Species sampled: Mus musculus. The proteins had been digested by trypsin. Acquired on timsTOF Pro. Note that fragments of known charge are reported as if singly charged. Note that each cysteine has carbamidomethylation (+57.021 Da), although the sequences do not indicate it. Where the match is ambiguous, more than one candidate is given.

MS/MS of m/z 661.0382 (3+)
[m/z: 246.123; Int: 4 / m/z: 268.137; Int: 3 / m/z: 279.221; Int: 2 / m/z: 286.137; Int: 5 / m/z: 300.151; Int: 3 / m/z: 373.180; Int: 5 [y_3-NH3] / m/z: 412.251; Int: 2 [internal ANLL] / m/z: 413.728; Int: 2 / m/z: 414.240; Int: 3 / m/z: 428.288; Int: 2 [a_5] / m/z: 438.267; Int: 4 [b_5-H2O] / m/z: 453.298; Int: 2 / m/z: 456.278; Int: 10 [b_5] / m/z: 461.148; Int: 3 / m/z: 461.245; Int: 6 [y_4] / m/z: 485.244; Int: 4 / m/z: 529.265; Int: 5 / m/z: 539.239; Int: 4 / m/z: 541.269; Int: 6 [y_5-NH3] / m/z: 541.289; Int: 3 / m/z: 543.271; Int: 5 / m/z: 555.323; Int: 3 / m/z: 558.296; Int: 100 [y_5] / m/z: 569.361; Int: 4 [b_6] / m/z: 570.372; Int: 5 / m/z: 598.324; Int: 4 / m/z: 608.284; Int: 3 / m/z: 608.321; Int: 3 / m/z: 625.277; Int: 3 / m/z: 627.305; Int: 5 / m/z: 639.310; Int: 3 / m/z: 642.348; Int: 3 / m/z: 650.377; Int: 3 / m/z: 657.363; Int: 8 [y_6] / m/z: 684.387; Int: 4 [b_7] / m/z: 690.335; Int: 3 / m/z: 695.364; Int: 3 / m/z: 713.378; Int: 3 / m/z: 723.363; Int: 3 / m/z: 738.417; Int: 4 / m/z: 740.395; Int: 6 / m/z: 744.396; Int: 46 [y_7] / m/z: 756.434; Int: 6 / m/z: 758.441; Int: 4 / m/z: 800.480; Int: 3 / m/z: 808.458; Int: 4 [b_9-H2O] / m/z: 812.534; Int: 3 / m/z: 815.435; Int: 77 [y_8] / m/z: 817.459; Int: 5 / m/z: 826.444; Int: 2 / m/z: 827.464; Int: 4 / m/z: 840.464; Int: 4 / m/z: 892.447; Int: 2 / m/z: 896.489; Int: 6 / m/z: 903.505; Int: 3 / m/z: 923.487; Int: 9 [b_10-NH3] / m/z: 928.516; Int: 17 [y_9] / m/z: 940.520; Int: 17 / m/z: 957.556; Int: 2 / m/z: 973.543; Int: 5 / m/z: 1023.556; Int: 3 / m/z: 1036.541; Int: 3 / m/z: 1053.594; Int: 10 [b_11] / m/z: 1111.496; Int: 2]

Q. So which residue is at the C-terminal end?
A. The residue is arginine (R).

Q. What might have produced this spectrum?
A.
- ITVAALDAANLLASVPASQR (99%)